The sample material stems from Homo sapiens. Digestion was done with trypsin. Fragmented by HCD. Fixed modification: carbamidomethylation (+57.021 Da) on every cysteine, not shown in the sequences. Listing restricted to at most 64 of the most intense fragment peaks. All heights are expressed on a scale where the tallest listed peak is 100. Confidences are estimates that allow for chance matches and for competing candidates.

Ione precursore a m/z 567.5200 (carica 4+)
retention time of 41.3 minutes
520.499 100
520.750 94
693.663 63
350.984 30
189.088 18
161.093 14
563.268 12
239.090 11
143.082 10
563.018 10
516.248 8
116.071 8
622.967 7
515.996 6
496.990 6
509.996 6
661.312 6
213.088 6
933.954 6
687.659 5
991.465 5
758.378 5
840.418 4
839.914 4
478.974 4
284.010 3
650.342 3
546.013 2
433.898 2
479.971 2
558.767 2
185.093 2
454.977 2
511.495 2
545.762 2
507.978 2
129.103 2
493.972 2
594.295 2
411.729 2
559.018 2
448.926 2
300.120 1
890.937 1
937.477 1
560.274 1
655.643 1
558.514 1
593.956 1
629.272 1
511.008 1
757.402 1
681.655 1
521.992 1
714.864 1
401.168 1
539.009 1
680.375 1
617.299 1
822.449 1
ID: STPDSTYSESFKDAATEKFR
Est. probability: 99%
Mods: none
Molecular formula: C98H147N25O37
Calculated mass: 2266.0390 Da
Precursor error: +5.3 ppm
Explained intensity: 74%
Bond coverage: 12 of 19
Species: Homo sapiens
Precursor neutral mass: 2266.051 Da
Residues the ladder does not order: S10-K12, T16-R20
Annotated peaks: a2 (161.09), b2 (189.09), internal PDS (300.12), b4 (401.17), y7^2+ (411.73), y11^3+ (433.90), y18^4+ (520.50), y18^4+ iso1 (520.75), y19^4+ (545.76), y19^4+ iso1 (546.01), y14^3+ (560.27), precursor-18^4+ (563.02), precursor-17^4+ (563.27), y15^3+ (593.96), y15^3+ iso1 (594.30), y16^3+ (622.97), y11^2+ (650.34), y17^3+ (661.31), y5 (680.38), y18^3+ (693.66), y12^2+ (714.86), y13^2+ (758.38), y7 (822.45), y14^2+ (839.91), y14^2+ iso1 (840.42), y16^2+ (933.95), y8 (937.48), y17^2+ (991.47)